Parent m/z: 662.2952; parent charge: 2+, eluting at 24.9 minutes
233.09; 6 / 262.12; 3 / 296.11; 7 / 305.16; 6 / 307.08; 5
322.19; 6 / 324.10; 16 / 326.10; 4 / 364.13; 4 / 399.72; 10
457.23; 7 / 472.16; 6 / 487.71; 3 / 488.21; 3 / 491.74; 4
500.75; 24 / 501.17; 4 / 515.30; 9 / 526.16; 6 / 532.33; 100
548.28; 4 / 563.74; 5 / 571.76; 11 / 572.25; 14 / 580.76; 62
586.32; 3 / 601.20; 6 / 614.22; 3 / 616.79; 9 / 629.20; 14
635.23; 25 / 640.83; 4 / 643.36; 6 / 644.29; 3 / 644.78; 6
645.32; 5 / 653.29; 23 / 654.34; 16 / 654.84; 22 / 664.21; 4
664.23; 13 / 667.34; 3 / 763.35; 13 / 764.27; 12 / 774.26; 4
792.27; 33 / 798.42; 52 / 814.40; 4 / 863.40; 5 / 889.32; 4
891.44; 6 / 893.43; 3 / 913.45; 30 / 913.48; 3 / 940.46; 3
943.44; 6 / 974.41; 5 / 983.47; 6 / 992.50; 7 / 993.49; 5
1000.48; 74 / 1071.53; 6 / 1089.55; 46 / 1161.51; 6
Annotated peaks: 296.11 [a2]; 305.16 [y2-17]; 322.19 [y2]; 324.10 [b2]; 399.72 [y6^2+]; 457.23 [y7^2+]; 491.74 [y8-18^2+]; 500.75 [y8^2+]; 515.30 [y4-17]; 526.16 [b4]; 532.33 [y4]; 571.76 [y9-18^2+]; 572.25 [y9-17^2+]; 580.76 [y9^2+]; 643.36 [y5-18]; 653.29 [prec-18^2+]; 764.27 [a6]; 774.26 [b6-18]; 792.27 [b6]; 798.42 [y6]; 889.32 [b7]; 913.45 [y7]; 983.47 [y8-17]; 1000.48 [y8]
Likeliest peptide: YC[+57.0215]SDHEPLFR
Assignment confidence: 99%
Next best: -
Mods: carbamidomethylation on C2
Error: +3.4 ppm
Share of listed intensity explained: 63%
Bond coverage: 7 of 9
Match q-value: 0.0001
Order not fixed by the main ion series: H5-E6, F9-R10

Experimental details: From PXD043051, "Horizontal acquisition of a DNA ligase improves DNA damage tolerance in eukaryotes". The biological source of the sample is Adineta vaga. Sample details: material: whole animal soluble protein extract. The digest was prepared with trypsin. Acquisition instrument: timsTOF Pro.